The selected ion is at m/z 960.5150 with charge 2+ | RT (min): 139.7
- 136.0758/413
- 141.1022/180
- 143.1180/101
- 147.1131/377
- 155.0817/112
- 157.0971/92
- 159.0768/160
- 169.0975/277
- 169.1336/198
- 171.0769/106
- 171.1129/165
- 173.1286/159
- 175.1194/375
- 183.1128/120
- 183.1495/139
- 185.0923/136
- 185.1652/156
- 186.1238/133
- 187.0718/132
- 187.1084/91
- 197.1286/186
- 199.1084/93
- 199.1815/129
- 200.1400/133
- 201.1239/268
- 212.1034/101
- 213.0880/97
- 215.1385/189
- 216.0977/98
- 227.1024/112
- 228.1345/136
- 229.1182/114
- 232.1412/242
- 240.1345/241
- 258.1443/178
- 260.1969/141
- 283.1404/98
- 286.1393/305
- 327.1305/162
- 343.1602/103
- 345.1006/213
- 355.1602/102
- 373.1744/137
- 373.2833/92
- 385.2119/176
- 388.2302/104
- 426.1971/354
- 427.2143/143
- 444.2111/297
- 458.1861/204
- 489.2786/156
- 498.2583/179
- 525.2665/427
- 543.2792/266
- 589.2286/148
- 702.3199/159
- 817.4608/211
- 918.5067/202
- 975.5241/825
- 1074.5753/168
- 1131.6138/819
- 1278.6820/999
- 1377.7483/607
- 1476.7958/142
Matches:
1. GTVDAVVFGVGTGGTITGVGR: 99%
Modifications: none
Molecular formula: C83H138N24O28
Calculated mass: 1919.0112 Da
Precursor mass error: +2.2 ppm
Bond coverage: 14 of 20
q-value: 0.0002
Species: Caenorhabditis elegans
Order not fixed by the main ion series: G1-T2, G9-V10, G13-I16, G18-V19
Fragment annotation: y1 at 175.1194 | y2 at 232.1412 | y4 at 388.2302 | y5 at 489.2786 | y9 at 817.4608 | y10 at 918.5067 | y11 at 975.5241 | y13 at 1131.6138 | y14 at 1278.6820 | y15 at 1377.7483 | b2 at 159.0768 | b3 at 258.1443 | b4 at 373.1744 | b5 at 444.2111 | b6 at 543.2792 | b3-H2O at 240.1345 | b4-H2O at 355.1602 | b5-H2O at 426.1971 | b6-H2O at 525.2665 | internal AV-CO at 143.1180 | internal GV at 157.0971 | internal AV at 171.1129 | internal TV-CO at 173.1286 | internal TV-H2O at 183.1128 | internal DA at 187.0718 | internal TI-H2O at 197.1286 | internal TV at 201.1239 | internal TI at 215.1385 | internal GTG at 216.0977 | internal VDA at 286.1393 | internal VDAV at 385.2119

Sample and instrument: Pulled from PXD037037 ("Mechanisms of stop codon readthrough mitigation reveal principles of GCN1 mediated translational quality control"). The study's record names Caenorhabditis elegans and Homo sapiens. enzyme=trypsin. Spectra from Q Exactive HF, fragmentation method HCD.